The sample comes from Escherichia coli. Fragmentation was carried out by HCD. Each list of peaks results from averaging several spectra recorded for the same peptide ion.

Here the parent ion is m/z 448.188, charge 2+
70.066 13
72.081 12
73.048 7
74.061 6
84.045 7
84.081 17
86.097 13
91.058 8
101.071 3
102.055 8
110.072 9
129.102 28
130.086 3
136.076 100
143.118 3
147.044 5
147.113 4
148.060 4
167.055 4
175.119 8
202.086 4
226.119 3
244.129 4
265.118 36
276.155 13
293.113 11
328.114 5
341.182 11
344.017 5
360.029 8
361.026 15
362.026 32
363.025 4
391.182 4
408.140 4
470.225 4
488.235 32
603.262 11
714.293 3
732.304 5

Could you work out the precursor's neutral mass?
Result 894.361 Da; calc: (m/z − 1.00728) × 2.

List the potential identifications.
YEDPDKE
Certainty: 99%

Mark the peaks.
70.066 imm. P
84.045 imm. E-H2O
84.081 imm. K-NH3
102.055 imm. E
136.076 imm. Y
148.060 y1
244.129 internal-DK
265.118 a2
276.155 y2
293.113 b2
328.114 internal-DPD
341.182 internal-PDK
391.182 y3
408.140 b3
470.225 y4-H2O
488.235 y4
603.262 y5
714.293 y6-H2O
732.304 y6

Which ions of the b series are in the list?
b2 and b3.

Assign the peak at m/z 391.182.
m/z 391.182 corresponds to y3, i.e. the last 3 residues (DKE), charge 1+.

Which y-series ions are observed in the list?
y1, y2, y3, y4, y5 and y6.